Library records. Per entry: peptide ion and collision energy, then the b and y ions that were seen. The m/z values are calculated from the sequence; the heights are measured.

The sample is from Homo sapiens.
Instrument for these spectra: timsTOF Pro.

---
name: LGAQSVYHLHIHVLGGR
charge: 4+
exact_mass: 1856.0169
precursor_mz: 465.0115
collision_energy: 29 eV
MZ: [402.246,319.690,751.457,651.365,444.762,501.314,700.899,744.415,888.516,569.833,1001.600,872.474,501.304,856.431,638.373,289.162]
height: [1.00,0.76,0.73,0.64,0.56,0.51,0.49,0.43,0.41,0.40,0.40,0.36,0.33,0.29,0.27,0.24]
label: ["y(4)","y(6)^2+","y(7)","y(11)^2+","y(8)^2+","y(5)","y(12)^2+","y(13)^2+","y(8)","y(10)^2+","y(9)","y(16)^2+","y(9)^2+","b(8)","y(6)","y(3)"]

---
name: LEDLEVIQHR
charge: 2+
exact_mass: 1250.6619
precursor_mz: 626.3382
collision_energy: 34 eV
MZ: [781.432,652.389,440.236,1009.543,358.161,600.288,1077.557,243.134,1138.585,894.516,312.178,553.320,699.356,471.245]
height: [1.00,0.60,0.28,0.27,0.24,0.19,0.19,0.18,0.17,0.16,0.12,0.12,0.11,0.10]
label: ["y(6)","y(5)","y(3)","y(8)","b(3)","b(5)","b(9)","b(2)","y(9)","y(7)","y(2)","y(4)","b(6)","b(4)"]

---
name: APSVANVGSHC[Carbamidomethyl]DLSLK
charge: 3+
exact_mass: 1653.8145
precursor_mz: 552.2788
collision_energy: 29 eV
MZ: [743.870,650.819,460.313,872.429,598.262,1016.483,558.279,347.229,698.320,260.197,256.129,508.745,615.301,735.371,480.234,700.354,1300.631,959.461,575.340,1229.594,540.278,1115.551,639.346,355.198]
height: [1.00,0.67,0.44,0.44,0.38,0.35,0.34,0.33,0.32,0.30,0.29,0.28,0.27,0.25,0.25,0.24,0.23,0.21,0.19,0.14,0.13,0.13,0.10,0.09]
label: ["y(14)^2+","y(12)^2+","y(4)","y(7)","b(12)^2+","y(9)","y(10)^2+","y(3)","b(14)^2+","y(2)","b(3)","y(9)^2+","y(11)^2+","y(6)","y(8)^2+","y(13)^2+","y(12)","y(8)","y(5)","y(11)","b(6)","y(10)","b(7)","b(4)"]

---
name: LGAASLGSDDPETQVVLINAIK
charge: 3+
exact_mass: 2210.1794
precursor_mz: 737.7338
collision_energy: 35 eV
MZ: [770.513,671.445,772.384,997.640,887.411,513.303,558.361,331.234,1098.688,570.325,869.582]
height: [1.00,0.97,0.84,0.65,0.63,0.61,0.57,0.55,0.45,0.34,0.21]
label: ["y(7)","y(6)","b(9)","y(9)","b(10)","b(6)","y(5)","y(3)","y(10)","b(7)","y(8)"]

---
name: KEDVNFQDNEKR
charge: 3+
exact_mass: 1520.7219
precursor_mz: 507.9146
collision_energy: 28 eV
MZ: [789.385,586.283,697.321,546.299,661.326,936.453,373.172,1050.496,861.410,733.352,1149.565]
height: [1.00,0.92,0.67,0.65,0.53,0.47,0.45,0.44,0.43,0.40,0.40]
label: ["y(6)","b(5)","y(11)^2+","y(4)","y(5)","y(7)","b(3)","y(8)","b(7)","b(6)","y(9)"]

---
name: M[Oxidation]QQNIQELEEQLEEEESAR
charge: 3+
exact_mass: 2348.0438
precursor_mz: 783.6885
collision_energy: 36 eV
MZ: [888.388,849.358,962.443,720.316,1001.472,1130.515,591.273,1387.616,631.287,333.188,1090.501,462.231,1219.544,518.203,759.345,731.339,1348.586]
height: [1.00,0.79,0.56,0.37,0.33,0.31,0.30,0.28,0.27,0.27,0.25,0.25,0.25,0.24,0.21,0.20,0.16]
label: ["b(7)","y(7)","y(8)","y(6)","b(8)","b(9)","y(5)","b(11)","b(5)","y(3)","y(9)","y(4)","y(10)","b(4)","b(6)","y(12)^2+","y(11)"]

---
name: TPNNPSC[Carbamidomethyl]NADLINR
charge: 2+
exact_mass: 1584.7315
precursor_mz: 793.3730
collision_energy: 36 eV
MZ: [1159.552,515.330,524.246,815.437,427.194,630.357,1062.500,1273.595]
height: [1.00,0.91,0.64,0.62,0.50,0.41,0.30,0.24]
label: ["y(10)","y(4)","b(5)","y(7)","b(4)","y(5)","y(9)","y(11)"]

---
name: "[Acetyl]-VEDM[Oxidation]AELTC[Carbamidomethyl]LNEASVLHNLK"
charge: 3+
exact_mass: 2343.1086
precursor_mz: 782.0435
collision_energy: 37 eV
MZ: [810.483,405.745,881.520,624.383,723.451,870.951,806.430,511.299,1124.606,749.888,1010.563]
height: [1.00,0.66,0.65,0.64,0.47,0.46,0.44,0.43,0.29,0.25,0.04]
label: ["y(7)","y(7)^2+","y(8)","y(5)","y(6)","y(15)^2+","y(14)^2+","y(4)","y(10)","y(13)^2+","y(9)"]

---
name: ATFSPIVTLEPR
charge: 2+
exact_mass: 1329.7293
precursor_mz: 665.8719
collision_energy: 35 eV
MZ: [714.414,272.172,1011.583,924.551,615.346,716.398,827.499,1158.652,514.298,617.329,407.193]
height: [1.00,0.97,0.87,0.83,0.80,0.78,0.71,0.51,0.44,0.42,0.32]
label: ["y(6)","y(2)","y(9)","y(8)","y(5)","b(7)","y(7)","y(10)","y(4)","b(6)","b(4)"]

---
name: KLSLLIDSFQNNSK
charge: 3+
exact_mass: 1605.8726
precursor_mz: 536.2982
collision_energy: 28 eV
MZ: [555.386,668.471,462.231,590.289,737.358,824.390]
height: [1.00,0.59,0.56,0.54,0.51,0.49]
label: ["b(5)","b(6)","y(4)","y(5)","y(6)","y(7)"]

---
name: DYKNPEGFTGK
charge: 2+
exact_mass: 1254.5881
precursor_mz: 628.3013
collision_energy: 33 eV
MZ: [977.505,735.367,521.235,452.250,849.410,509.272]
height: [1.00,0.87,0.54,0.46,0.36,0.35]
label: ["y(9)","y(7)","b(4)","y(4)","y(8)","y(5)"]

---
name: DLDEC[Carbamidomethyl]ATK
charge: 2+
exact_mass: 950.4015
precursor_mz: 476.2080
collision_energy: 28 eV
MZ: [723.298,608.271,248.160,479.228,319.198]
height: [1.00,0.30,0.28,0.28,0.21]
label: ["y(6)","y(5)","y(2)","y(4)","y(3)"]

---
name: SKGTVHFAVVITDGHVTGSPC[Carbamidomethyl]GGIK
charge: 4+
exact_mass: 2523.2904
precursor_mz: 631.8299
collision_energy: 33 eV
MZ: [556.779,749.870,631.323,570.332,957.991,374.240,775.410,775.377,876.424,473.272,848.938,585.290,513.790,610.331,464.256,927.505,975.493,828.436,718.355]
height: [1.00,1.00,0.99,0.81,0.71,0.70,0.70,0.69,0.68,0.61,0.61,0.59,0.52,0.52,0.49,0.39,0.39,0.29,0.29]
label: ["y(11)^2+","y(15)^2+","y(6)","b(11)^2+","y(19)^2+","y(4)","b(15)^2+","y(8)","y(9)","b(5)","y(17)^2+","y(12)^2+","b(10)^2+","b(6)","b(9)^2+","b(9)","y(10)","b(8)","y(7)"]